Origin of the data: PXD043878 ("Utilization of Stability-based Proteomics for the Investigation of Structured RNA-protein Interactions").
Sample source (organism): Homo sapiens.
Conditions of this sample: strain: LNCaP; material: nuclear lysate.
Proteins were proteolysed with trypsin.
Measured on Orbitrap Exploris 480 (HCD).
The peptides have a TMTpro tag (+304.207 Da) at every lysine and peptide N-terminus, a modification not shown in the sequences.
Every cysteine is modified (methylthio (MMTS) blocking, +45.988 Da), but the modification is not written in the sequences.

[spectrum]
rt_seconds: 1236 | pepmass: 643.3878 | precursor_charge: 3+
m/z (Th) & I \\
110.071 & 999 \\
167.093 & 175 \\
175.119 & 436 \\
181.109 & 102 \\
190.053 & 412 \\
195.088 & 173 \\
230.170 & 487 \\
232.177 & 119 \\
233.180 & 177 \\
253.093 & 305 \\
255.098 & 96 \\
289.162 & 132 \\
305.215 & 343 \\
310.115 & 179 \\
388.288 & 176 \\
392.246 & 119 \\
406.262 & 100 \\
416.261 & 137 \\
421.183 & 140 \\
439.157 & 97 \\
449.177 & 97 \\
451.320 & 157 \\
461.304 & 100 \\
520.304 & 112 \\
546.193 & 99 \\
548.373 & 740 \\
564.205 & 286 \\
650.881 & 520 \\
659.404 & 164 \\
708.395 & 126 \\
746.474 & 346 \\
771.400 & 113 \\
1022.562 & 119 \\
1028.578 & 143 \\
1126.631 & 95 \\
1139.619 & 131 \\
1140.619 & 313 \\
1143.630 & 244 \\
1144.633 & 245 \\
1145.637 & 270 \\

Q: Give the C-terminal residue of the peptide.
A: Residue: lysine (K).

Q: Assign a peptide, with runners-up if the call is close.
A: SQTKEPTPK
Posterior probability: 99%

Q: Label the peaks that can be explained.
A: 548.37 (y2) | 746.47 (y4) | 305.22 (whole tag) | 451.32 (y1) | 392.25 (b1) | 520.30 (b2)

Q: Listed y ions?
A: y1, y2 and y4.

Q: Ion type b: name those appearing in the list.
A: b1 and b2.